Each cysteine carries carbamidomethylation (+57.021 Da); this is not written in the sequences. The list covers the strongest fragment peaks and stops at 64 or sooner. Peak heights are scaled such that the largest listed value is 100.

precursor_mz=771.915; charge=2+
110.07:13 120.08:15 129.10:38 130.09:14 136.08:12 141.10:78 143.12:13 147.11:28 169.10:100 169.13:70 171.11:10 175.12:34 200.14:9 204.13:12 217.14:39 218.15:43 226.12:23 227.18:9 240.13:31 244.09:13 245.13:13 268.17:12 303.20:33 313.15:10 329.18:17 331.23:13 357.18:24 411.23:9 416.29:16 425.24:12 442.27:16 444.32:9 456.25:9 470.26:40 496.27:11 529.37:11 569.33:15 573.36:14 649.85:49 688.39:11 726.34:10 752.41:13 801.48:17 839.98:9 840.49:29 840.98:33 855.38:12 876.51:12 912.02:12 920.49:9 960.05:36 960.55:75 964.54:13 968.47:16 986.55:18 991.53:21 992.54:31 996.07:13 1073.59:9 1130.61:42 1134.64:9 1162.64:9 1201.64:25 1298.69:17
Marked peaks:
147.11,y1
218.15,y2
331.23,y3
444.32,y4
573.36,y5
688.39,y6
801.48,y7
986.55,y9
1073.59,y10
1130.61,y11
1201.64,y12
1298.69,y13
649.85,y13++
245.13,b2
129.10,y1-H2O
130.09,y1-NH3
200.14,y2-H2O
217.14,a2
226.12,internal-PAG
313.15,internal-PAGS
357.18,internal-QLD
Peptide call: LMPAGSGQLDELIAK 99%
Calculated mass: 1541.8123 Da
Share of listed intensity explained: 32%
Measured neutral mass: 1541.815 Da
Order not fixed by the main ion series: L1-M2, G7-Q8

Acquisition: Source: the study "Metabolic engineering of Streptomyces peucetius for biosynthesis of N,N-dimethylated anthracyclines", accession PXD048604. Biological source: Streptomyces peucetius subsp. caesius. Digestion enzyme: trypsin. Mass spectrometer: Q Exactive HF. Fragmentation method: HCD.